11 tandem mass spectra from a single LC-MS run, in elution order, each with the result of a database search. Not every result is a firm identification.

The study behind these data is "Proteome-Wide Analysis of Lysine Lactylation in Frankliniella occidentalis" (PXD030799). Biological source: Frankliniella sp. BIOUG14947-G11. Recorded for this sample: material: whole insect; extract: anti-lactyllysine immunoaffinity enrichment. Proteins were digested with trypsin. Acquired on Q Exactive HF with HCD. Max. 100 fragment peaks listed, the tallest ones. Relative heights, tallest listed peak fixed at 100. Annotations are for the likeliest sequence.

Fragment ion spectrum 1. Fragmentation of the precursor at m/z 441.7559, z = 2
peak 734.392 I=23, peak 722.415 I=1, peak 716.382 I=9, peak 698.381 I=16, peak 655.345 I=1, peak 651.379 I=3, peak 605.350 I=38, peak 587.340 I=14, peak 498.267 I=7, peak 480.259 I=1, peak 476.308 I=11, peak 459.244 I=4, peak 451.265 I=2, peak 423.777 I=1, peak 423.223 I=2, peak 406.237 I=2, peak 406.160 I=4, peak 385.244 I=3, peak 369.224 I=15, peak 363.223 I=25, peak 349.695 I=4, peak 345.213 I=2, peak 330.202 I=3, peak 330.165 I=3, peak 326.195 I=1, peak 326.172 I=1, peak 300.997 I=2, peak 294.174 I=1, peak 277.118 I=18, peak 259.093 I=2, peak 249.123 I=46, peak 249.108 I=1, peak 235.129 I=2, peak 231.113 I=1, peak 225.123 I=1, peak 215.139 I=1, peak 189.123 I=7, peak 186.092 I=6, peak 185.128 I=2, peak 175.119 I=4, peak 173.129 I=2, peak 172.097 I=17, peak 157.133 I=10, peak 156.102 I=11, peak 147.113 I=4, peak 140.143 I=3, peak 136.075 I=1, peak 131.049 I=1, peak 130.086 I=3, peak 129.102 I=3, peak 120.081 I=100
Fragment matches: 698.381 = y5, 369.224 = y3, 157.133 = a2, 498.267 = y4, 349.695 = y5++, 175.119 = y1, 385.244 = b3, 406.237 = y6++, 185.128 = b2, 480.259 = y4-H2O
Rank 1: ALK(lac)EPPR (prob. 40%); another sequence or form (prob. 60%)

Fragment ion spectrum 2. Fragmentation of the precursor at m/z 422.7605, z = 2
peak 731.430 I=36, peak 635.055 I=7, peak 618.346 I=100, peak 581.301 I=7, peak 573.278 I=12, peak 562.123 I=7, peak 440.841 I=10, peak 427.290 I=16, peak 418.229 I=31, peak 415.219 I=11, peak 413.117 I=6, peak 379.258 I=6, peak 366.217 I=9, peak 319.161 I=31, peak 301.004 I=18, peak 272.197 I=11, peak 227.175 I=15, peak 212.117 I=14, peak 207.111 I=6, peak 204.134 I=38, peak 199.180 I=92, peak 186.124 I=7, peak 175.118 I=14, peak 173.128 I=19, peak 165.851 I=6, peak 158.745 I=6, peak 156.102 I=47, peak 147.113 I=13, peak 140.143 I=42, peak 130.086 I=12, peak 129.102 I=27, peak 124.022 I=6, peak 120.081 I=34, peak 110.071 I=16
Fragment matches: 618.346 = y5, 199.180 = a2, 204.134 = y2, 731.430 = y6, 418.229 = y4, 319.161 = y3, 129.102 = y1-H2O, 427.290 = b3, 227.175 = b2, 147.113 = y1, 130.086 = y1-NH3, 415.219 = internal K(lac)VD, 366.217 = y6++, 186.124 = y2-H2O
Rank 1: LIK(lac)VDGK (prob. 90%)
Intensity explained: 60% | Cleavages seen: 6 of 6 | Protein: 40S ribosomal protein S4 (LOC113202218, A0A6J1RUU1)

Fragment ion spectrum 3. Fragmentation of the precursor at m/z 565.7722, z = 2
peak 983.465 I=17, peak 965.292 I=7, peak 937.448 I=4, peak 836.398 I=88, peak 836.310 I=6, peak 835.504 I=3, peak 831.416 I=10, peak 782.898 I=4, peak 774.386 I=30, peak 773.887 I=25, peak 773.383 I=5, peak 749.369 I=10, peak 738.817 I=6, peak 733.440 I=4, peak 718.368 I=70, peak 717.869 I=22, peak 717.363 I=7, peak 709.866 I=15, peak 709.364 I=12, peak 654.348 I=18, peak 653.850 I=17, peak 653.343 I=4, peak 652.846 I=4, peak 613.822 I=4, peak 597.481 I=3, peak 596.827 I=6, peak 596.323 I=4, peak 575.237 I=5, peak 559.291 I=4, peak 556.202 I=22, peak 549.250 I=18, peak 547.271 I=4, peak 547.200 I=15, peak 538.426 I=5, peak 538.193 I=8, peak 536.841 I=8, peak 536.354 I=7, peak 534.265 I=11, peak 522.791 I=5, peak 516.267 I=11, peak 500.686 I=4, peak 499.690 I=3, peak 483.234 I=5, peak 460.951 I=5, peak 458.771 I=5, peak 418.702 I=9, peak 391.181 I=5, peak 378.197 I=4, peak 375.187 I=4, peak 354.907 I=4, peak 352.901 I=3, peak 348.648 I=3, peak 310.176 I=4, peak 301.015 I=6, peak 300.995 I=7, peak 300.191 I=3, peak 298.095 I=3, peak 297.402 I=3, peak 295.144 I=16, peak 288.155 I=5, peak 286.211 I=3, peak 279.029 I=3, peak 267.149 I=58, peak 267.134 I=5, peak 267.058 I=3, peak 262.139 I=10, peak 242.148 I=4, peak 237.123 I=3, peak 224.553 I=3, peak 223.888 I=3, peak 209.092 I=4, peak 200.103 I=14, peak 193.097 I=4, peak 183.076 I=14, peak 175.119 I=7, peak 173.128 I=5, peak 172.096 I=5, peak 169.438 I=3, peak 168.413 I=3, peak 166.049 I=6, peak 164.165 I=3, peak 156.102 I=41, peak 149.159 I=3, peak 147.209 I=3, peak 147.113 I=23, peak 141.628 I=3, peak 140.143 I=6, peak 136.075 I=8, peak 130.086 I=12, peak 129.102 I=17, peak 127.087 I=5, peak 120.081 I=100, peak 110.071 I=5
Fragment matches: 120.081 = F immonium, 836.398 = y7, 267.149 = a2, 147.113 = y1, 549.250 = y5, 129.102 = y1-H2O, 983.465 = y8, 295.144 = b2, 130.086 = y1-NH3, 262.139 = y2, 749.369 = y6, 418.702 = y7++, 391.181 = y3, 483.234 = y8-H2O++, 375.187 = y6++
Rank 1: FFSK(lac)SAEDK (prob. 90%)
Intensity explained: 39% | Cleavages seen: 7 of 8

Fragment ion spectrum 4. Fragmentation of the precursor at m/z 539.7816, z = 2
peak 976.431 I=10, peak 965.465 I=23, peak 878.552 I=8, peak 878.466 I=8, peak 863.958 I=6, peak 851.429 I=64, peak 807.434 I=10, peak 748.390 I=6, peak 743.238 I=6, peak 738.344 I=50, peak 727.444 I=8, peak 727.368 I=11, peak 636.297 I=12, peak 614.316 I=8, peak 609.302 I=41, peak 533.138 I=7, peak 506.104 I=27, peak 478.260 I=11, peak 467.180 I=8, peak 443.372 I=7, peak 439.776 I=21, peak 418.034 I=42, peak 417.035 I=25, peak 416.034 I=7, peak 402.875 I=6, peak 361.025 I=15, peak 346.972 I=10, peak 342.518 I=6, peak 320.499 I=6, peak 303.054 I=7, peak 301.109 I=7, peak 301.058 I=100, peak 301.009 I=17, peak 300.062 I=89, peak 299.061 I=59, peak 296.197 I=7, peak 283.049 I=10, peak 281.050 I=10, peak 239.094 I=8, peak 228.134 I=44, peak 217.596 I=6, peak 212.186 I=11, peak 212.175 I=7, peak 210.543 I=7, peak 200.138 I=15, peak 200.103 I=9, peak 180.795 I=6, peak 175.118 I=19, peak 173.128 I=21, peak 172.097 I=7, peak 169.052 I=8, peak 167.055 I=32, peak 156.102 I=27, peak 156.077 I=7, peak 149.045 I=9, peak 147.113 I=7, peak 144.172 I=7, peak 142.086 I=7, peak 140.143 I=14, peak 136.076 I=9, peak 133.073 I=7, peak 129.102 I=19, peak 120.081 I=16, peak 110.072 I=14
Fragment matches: 851.429 = y6, 738.344 = y5, 228.134 = b2, 609.302 = y4, 965.465 = y7, 175.118 = y1, 200.138 = a2
Rank 1: INIEM(ox)K(lac)SR (prob. 75%); another sequence or form (prob. 25%)

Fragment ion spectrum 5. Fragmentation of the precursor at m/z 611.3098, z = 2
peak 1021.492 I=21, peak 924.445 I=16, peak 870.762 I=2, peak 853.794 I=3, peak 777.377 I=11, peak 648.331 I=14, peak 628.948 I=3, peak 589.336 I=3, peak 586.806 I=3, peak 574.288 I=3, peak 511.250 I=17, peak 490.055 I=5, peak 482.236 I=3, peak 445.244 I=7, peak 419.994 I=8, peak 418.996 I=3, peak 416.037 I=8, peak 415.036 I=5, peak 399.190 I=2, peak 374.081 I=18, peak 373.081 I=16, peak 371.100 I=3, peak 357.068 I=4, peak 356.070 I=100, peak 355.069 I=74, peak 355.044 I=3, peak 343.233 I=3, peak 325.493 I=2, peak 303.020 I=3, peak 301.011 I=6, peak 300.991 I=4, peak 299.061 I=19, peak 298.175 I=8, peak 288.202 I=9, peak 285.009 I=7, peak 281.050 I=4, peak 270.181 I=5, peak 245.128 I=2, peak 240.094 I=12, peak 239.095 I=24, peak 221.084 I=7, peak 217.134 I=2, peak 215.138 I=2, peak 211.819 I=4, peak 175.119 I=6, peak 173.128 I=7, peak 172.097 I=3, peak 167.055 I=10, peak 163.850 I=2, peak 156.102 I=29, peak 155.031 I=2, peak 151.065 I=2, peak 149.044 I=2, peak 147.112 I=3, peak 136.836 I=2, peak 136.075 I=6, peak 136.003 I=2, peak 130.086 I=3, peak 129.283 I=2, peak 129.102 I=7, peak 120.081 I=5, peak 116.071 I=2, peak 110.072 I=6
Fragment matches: 1021.492 = y9, 511.250 = y9++, 924.445 = y8, 648.331 = y6, 777.377 = y7, 288.202 = y2, 298.175 = b2, 173.128 = a1, 445.244 = b3, 175.119 = y1, 270.181 = a2, 120.081 = F immonium, 574.288 = b4
Rank 1: K(lac)PFEGSSELR (prob. 90%)
Intensity explained: 22% | Cleavages seen: 6 of 9

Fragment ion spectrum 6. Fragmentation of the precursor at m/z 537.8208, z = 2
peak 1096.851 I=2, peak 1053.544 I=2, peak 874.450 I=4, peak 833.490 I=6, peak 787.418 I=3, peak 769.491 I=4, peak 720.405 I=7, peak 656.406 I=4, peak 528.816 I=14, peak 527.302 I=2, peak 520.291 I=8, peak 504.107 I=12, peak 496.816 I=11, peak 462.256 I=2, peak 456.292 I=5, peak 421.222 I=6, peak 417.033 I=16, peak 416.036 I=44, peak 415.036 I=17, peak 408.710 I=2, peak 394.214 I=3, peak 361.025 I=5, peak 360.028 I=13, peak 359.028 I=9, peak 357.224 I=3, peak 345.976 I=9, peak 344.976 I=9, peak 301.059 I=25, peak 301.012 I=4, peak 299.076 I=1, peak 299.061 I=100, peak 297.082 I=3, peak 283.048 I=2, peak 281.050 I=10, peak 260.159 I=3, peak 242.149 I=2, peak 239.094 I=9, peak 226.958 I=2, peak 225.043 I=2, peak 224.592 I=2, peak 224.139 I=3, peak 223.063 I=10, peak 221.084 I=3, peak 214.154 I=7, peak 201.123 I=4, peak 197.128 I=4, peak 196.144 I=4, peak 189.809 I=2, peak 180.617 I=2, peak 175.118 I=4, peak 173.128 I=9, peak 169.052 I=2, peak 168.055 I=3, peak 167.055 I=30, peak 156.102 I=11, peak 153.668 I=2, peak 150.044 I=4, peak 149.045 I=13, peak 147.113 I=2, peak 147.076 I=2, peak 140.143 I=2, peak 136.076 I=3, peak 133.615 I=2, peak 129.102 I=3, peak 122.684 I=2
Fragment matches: 528.816 = prec-H2O++, 520.291 = y4, 720.405 = y5, 214.154 = a2, 833.490 = y6, 769.491 = b6, 656.406 = b5, 175.118 = y1, 224.139 = b2-H2O, 242.149 = b2
Rank 1: QLIK(lac)TLMR (prob. 40%); another sequence or form (prob. 60%)

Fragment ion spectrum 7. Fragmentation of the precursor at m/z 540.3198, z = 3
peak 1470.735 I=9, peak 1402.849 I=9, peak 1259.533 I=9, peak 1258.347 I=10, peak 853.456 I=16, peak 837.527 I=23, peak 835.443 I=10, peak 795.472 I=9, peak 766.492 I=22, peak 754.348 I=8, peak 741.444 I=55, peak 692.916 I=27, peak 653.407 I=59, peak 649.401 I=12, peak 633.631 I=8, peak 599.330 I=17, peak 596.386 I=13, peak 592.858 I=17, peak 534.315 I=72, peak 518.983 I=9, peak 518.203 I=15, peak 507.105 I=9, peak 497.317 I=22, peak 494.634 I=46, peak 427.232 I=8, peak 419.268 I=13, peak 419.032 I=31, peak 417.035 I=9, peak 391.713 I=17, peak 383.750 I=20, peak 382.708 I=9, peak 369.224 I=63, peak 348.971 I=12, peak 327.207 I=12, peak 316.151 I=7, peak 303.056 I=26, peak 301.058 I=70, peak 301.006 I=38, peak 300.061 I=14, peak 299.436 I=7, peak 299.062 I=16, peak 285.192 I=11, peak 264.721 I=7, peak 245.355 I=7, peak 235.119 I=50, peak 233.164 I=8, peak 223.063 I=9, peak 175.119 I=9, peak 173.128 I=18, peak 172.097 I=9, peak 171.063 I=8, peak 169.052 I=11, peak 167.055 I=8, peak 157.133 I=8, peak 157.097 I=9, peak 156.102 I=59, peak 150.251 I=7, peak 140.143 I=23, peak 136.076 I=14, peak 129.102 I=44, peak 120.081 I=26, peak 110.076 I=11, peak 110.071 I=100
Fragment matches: 110.071 = H immonium, 534.315 = prec-H2O+++, 369.224 = y3, 653.407 = y6, 741.444 = y13++, 235.119 = b2, 494.634 = y13+++, 129.102 = internal GV-CO, 692.916 = y12++, 120.081 = F immonium, 837.527 = y8, 497.317 = y4, 766.492 = y7, 383.750 = y7++, 391.713 = b6++, 592.858 = y10++, 853.456 = b7, 596.386 = y5, 419.268 = y8++, 649.401 = y11++, 327.207 = y6++, 285.192 = internal GVK, 835.443 = b7-H2O, 175.119 = y1, 382.708 = b6-H2O++, 157.097 = internal GV, 427.232 = b7++
Rank 1: HPSLFK(lac)AIGVKPPR (prob. 85%); another sequence or form (prob. 15%)
Intensity explained: 59% | Cleavages seen: 11 of 13

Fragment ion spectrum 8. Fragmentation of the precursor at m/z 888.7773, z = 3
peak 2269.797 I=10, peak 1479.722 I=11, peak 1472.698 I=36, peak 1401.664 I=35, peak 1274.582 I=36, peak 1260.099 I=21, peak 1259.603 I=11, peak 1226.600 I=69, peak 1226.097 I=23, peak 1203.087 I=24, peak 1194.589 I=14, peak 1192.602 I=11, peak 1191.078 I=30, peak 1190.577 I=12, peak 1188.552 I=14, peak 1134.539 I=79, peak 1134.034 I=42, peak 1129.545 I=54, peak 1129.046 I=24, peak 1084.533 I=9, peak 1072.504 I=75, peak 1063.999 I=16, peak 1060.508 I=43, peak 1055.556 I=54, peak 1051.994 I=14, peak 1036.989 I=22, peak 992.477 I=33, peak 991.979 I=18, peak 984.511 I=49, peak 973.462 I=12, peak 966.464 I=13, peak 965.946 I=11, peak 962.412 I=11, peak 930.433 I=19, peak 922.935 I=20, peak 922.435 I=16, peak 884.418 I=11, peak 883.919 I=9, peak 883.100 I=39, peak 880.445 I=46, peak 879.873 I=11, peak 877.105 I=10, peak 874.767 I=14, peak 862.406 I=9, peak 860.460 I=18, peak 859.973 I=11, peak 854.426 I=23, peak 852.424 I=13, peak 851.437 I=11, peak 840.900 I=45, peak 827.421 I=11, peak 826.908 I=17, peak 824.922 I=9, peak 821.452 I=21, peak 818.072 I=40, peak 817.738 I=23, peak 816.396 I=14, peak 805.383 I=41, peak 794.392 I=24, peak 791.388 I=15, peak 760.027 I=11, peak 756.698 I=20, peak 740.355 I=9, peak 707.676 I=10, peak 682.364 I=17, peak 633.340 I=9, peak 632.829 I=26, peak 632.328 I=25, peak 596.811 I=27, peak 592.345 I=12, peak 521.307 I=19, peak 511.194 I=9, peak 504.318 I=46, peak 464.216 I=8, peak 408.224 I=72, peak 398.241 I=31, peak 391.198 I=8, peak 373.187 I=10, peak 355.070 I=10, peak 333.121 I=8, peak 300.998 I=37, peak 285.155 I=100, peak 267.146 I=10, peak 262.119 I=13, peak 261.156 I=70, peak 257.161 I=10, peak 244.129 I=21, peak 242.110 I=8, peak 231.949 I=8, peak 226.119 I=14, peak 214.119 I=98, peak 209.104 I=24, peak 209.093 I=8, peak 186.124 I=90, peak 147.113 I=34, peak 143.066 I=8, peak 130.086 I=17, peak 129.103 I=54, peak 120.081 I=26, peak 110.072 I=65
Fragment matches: 285.155 = b3, 214.119 = b2, 186.124 = a2, 1134.539 = y18++ 13C, 408.224 = y3, 261.156 = y2, 110.072 = H immonium, 129.103 = y1-H2O, 1129.545 = b19++ 13C, 1060.508 = y17++, 1134.034 = y18++, 818.072 = y20+++ 13C, 883.100 = prec-NH3+++, 1401.664 = y12-H2O, 147.113 = y1, 992.477 = y16++ 13C, 398.241 = b4, 1191.078 = y19++ 13C, 120.081 = F immonium, 1129.046 = b19++, 1226.097 = y20++, 817.738 = y20+++, 1260.099 = b21++ 13C, 244.129 = y2-NH3, 991.979 = y16++, 682.364 = b6, 130.086 = y1-NH3, 1051.994 = y17-NH3++, 1190.577 = y19++, 827.421 = y14++, 1259.603 = b21++, 257.161 = a3, 267.146 = b3-H2O, 391.198 = y3-NH3
Rank 1: NVAIFHK(hib)DFSDAHAYNQIVFNK (prob. 35%); another sequence or form (prob. 65%)

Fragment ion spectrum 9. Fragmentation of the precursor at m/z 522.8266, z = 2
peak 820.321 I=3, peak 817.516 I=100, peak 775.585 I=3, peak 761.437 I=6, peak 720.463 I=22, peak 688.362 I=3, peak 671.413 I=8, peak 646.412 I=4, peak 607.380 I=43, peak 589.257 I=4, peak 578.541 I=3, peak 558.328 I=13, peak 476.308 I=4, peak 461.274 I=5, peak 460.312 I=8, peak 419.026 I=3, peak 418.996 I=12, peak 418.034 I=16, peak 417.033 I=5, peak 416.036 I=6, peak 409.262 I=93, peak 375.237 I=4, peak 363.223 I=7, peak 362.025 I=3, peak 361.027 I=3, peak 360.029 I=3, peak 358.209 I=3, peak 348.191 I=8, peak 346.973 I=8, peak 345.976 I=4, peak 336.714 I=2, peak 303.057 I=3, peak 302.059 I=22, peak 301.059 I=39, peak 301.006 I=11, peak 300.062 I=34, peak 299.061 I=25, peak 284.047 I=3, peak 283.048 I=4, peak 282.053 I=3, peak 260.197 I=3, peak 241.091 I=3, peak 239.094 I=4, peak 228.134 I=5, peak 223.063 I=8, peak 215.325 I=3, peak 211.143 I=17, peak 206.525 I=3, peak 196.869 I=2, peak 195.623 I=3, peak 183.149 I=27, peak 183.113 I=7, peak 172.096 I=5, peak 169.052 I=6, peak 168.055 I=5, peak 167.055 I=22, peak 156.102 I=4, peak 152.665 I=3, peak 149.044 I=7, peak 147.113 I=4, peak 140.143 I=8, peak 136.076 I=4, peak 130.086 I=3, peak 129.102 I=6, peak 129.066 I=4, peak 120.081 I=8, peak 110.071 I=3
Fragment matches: 817.516 = y6, 409.262 = y6++, 607.380 = y4, 183.149 = internal PL-CO, 720.463 = y5, 211.143 = internal PL, 558.328 = internal PLFK(lac), 120.081 = F immonium, 671.413 = internal PLFK(lac)L, 460.312 = y3, 348.191 = internal FK(lac), 129.102 = y1-H2O, 228.134 = b3, 461.274 = internal LFK(lac), 147.113 = y1, 129.066 = b2, 130.086 = y1-NH3, 260.197 = y2, 358.209 = internal PLF
Rank 1: AGVPLFK(lac)LK (prob. 90%)
Intensity explained: 52% | Cleavages seen: 7 of 8

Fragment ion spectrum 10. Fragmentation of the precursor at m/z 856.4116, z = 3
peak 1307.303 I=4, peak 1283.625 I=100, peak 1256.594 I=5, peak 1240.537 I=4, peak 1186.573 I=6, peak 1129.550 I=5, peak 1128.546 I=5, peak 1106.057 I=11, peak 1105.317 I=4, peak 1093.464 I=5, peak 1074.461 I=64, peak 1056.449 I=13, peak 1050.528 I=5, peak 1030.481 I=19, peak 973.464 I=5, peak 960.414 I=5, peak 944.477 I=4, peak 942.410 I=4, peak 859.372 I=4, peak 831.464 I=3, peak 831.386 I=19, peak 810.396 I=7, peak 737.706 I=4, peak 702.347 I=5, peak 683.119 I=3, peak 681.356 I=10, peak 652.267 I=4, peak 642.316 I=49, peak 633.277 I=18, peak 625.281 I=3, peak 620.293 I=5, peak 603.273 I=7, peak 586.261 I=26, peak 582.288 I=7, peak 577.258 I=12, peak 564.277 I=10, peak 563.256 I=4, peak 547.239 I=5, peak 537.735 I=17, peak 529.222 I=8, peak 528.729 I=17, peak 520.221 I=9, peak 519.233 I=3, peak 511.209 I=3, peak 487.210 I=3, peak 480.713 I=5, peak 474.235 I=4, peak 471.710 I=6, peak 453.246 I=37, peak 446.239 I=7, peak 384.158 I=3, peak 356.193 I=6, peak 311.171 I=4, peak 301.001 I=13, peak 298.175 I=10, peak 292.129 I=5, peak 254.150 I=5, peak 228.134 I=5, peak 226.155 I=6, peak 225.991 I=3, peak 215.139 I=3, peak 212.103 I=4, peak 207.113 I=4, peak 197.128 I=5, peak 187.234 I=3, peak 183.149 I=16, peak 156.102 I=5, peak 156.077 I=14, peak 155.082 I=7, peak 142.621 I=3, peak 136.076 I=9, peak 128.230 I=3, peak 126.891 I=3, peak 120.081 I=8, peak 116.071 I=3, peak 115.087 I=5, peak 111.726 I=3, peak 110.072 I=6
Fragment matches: 1283.625 = y11, 1074.461 = b9, 642.316 = y11++, 453.246 = y3, 586.261 = b10++, 1030.481 = y8, 633.277 = b5, 528.729 = b9-H2O++, 537.735 = b9++, 156.077 = y1, 1056.449 = b9-H2O, 577.258 = b10-H2O++, 681.356 = y5, 564.277 = y4-H2O, 298.175 = internal PK(lac), 136.076 = Y immonium, 120.081 = F immonium, 529.222 = b9-NH3++, 155.082 = internal PG, 810.396 = y6, 582.288 = y4, 603.273 = internal PGVGYE, 110.072 = H immonium, 1186.573 = y10, 356.193 = y2, 471.710 = b8-H2O++, 254.150 = internal PGV, 973.464 = y7, 1129.550 = y9, 960.414 = b8, 480.713 = b8++, 859.372 = b7, 207.113 = a2, 212.103 = internal NP, 942.410 = b8-H2O, 311.171 = internal PGVG, 474.235 = internal PGVGY, 519.233 = b4
Rank 1: SFFHNPETNPLPGVGYEVEPK(lac)H (prob. 90%)
Intensity explained: 72% | Cleavages seen: 17 of 21 | Protein: Cytochrome c oxidase subunit (LOC113202241, A0A6J1RUY0)

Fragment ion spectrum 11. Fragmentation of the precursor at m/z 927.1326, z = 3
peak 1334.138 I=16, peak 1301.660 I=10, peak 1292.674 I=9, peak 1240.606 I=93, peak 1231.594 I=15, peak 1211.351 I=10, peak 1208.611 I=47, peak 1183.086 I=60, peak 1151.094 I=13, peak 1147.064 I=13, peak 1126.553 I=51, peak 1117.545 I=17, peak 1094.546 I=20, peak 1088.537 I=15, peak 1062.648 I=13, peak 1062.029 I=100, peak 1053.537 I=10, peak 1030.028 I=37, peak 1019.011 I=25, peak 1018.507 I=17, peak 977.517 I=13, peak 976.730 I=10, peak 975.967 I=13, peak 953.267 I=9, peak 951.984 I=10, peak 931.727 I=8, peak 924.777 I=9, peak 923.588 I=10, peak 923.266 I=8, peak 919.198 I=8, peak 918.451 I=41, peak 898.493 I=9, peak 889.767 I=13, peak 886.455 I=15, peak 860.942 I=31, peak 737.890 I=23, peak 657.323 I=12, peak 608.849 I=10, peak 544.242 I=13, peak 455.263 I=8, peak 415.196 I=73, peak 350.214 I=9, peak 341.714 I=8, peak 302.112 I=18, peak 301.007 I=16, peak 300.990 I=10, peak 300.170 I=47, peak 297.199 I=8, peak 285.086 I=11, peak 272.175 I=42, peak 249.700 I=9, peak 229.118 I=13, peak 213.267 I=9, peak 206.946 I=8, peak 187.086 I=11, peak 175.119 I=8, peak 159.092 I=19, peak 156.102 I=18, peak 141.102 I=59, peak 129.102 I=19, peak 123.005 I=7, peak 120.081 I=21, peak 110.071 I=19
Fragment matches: 1062.029 = y18++, 1240.606 = y21++, 415.196 = b3, 1183.086 = y20++, 1126.553 = y19++, 300.170 = b2, 1208.611 = y21-CH4SO++, 272.175 = a2, 918.451 = y16++, 1030.028 = y18-CH4SO++, 860.942 = y15++, 1019.011 = y17++ 13C, 737.890 = y13++, 1094.546 = y19-CH4SO++, 159.092 = W immonium, 129.102 = y1-H2O, 302.112 = internal WD, 1117.545 = y19-H2O++, 1018.507 = y17++, 886.455 = y16-CH4SO++, 1231.594 = y21-H2O++, 1151.094 = y20-CH4SO++, 544.242 = internal WDLE, 229.118 = internal DL, 657.323 = b5, 608.849 = y11++
Rank 1: IWDLESK(lac)DM(ox)VEELRPEVVSSTTK (prob. 40%); another sequence or form (prob. 60%)